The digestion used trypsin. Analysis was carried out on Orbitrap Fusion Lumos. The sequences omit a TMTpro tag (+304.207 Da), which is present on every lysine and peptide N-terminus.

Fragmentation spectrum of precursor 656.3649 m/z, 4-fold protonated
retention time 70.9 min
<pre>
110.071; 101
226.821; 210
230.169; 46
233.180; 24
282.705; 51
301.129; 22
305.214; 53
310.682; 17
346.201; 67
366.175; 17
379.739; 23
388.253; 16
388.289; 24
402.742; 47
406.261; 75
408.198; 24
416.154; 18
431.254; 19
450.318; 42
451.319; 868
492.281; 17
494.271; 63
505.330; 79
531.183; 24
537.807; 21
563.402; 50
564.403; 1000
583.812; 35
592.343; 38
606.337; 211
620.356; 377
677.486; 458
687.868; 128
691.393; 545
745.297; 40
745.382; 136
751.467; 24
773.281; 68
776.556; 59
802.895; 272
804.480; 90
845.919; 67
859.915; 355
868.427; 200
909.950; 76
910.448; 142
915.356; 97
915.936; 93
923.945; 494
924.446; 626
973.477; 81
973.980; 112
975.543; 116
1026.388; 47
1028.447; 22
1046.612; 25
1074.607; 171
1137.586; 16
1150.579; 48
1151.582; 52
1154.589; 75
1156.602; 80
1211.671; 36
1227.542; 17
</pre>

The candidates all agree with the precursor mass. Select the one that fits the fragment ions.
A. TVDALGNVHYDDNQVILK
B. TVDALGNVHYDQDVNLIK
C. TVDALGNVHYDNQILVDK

A, i.e. TVDALGNVHYDDNQVILK. Matching b and y ions: 20 for A, 16 for B and 12 for C.

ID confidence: secure
Fragment annotation: {"110.071": "imm. H", "282.705": "y2²⁺", "301.129": "int(HY)", "305.214": "tag ion", "406.261": "b1", "408.198": "int(GNVH)", "416.154": "int(HYD)", "451.319": "y1", "505.330": "b2", "531.183": "int(HYDD)", "564.403": "y2", "606.337": "b9²⁺", "620.356": "b3", "677.486": "y3", "687.868": "b10²⁺", "691.393": "b4", "745.382": "b11²⁺", "776.556": "y4", "802.895": "b12²⁺", "804.480": "b5", "859.915": "b13²⁺", "923.945": "b14²⁺", "924.446": "b14²⁺ 13C", "973.477": "b15²⁺", "973.980": "b15²⁺ 13C", "975.543": "b7", "1046.612": "a8", "1074.607": "b8", "1211.671": "b9"}